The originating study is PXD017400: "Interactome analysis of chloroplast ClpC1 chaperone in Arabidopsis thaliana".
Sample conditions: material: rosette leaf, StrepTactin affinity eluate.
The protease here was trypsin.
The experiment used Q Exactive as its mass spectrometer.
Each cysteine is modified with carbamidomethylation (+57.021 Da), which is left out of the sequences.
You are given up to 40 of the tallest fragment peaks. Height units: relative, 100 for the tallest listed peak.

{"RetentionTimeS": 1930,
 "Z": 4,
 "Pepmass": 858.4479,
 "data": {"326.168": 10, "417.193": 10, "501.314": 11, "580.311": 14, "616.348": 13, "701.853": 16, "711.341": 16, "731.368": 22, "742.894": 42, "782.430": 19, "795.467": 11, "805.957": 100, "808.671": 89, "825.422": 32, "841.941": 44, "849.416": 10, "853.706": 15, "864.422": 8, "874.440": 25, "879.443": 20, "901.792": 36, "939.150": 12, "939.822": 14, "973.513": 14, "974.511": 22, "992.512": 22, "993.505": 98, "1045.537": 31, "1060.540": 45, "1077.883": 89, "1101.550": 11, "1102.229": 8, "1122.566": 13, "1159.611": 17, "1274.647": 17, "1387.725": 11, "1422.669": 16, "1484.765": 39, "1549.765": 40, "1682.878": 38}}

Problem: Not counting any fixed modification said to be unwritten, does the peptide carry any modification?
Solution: Nope.

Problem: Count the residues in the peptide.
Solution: 32 amino acid residues.

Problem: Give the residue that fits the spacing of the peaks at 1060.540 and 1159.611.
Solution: Difference 99.071, in line with valine (V) (residue mass 99.068).

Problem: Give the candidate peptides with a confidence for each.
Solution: KAPGVYIIDDRASNTFPTPLDVSNKDDVAVGR
ID confidence: confident

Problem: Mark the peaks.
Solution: y27+++ 993.51, y30++++ 808.67, y30+++ 1077.88, y10 1060.54, y16++ 841.94, y14++ 742.89, y14 1484.77, y16 1682.88, y23+++ 825.42, y29+++ 1045.54, y7 731.37, y12 1274.65, y11 1159.61, y9 973.51, y11++ 580.31, b6 616.35, b26+++ 939.15, y31+++ 1101.55, y13 1387.73, y5 501.31